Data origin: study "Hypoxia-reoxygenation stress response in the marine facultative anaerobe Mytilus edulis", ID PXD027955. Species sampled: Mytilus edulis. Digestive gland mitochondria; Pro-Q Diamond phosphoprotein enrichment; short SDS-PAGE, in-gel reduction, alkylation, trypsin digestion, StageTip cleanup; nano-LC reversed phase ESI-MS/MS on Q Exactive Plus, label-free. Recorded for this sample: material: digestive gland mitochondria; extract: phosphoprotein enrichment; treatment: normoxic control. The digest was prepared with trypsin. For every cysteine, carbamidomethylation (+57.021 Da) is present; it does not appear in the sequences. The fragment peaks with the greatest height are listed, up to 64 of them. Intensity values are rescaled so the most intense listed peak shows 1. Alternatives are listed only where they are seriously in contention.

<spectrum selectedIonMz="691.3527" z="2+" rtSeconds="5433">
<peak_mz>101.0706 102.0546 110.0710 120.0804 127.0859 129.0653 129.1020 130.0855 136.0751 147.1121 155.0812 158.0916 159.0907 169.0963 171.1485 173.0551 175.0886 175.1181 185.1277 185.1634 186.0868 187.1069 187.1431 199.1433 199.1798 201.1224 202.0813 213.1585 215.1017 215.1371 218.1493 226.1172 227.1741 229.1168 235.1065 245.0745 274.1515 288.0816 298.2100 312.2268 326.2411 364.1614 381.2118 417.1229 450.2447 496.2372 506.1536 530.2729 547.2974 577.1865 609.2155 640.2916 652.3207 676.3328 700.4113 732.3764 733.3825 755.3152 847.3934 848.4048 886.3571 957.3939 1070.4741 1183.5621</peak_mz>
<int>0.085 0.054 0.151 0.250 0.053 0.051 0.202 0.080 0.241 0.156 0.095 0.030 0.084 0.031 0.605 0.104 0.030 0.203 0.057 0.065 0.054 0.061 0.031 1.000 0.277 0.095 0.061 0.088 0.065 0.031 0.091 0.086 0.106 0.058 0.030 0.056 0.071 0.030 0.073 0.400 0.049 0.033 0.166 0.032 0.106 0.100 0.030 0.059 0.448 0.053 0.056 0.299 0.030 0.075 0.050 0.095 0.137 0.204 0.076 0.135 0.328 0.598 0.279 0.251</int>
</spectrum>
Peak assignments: y1 (147.1121) | y2 (218.1493) | y3 (381.2118) | y4 (496.2372) | y6 (640.2916) | y7 (755.3152) | y8 (886.3571) | y9 (957.3939) | y10 (1070.4741) | y11 (1183.5621) | b2 (199.1433) | b3 (312.2268) | y1-18 (129.1020) | y1-17 (130.0855) | y2-17 (201.1224) | a2 (171.1485) | DG internal (173.0551) | IA internal (185.1277) | VL-28 internal (185.1634) | LI-28 internal (199.1798) | VL internal (213.1585) | LI internal (227.1741) | YA internal (235.1065) | LIA internal (298.2100) | VLI internal (326.2411) | Y immonium (136.0751)
Candidates, best first:
#1 VVLIAMDGSDYAK | 0.99
Mods: none
Theoretical neutral mass: 1380.6959 Da
Share of listed intensity explained: 65%
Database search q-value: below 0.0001
Protein match: UspA domain-containing protein (MEDL_14608, A0A8S3QYF4)
Protein positions: 11-23
Taxon: Mytilus edulis